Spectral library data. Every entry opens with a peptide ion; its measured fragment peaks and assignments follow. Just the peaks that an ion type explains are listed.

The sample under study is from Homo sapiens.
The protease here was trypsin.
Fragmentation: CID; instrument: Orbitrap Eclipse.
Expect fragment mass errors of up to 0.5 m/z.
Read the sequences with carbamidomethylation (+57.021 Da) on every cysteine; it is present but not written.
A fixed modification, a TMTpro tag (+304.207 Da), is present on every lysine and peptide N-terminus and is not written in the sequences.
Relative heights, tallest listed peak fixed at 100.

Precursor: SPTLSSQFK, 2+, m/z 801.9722
392.28 = 43% = b1
451.37 = 58% = y1
590.33 = 11% = b3
598.39 = 30% = y2
685.42 = 15% = b4-H2O
703.46 = 18% = b4
726.43 = 14% = y3
790.50 = 11% = b5
792.77 = 52% = precursor-H2O 2+
813.41 = 11% = y4
900.53 = 22% = y5
1005.57 = 18% = b7
1152.67 = 37% = b8
1153.62 = 15% = b8 M+1
1211.70 = 100% = y8
1212.82 = 24% = y8 M+1
Probability correct: 99%

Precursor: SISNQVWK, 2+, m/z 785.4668
392.28 = 18% = b1
451.34 = 67% = y1
452.40 = 15% = y1 M+1
505.33 = 18% = b2
533.34 = 14% = y6 2+
592.41 = 16% = b3
637.43 = 100% = y2
638.49 = 18% = y2 M+1
688.42 = 6% = b4-H2O
706.44 = 17% = b4
736.45 = 34% = y3
737.53 = 10% = y3 M+1
776.32 = 27% = precursor-H2O 2+
834.46 = 46% = b5
835.49 = 6% = b5 M+1
847.52 = 6% = y4-NH3
864.53 = 14% = y4
905.59 = 9% = a6
916.54 = 6% = b6-NH3
933.56 = 90% = b6
934.61 = 18% = b6 M+1
978.59 = 16% = y5
1065.61 = 38% = y6
1066.61 = 8% = y6 M+1
1119.62 = 48% = b7
1120.61 = 15% = b7 M+1
1178.72 = 20% = y7
Probability correct: 99%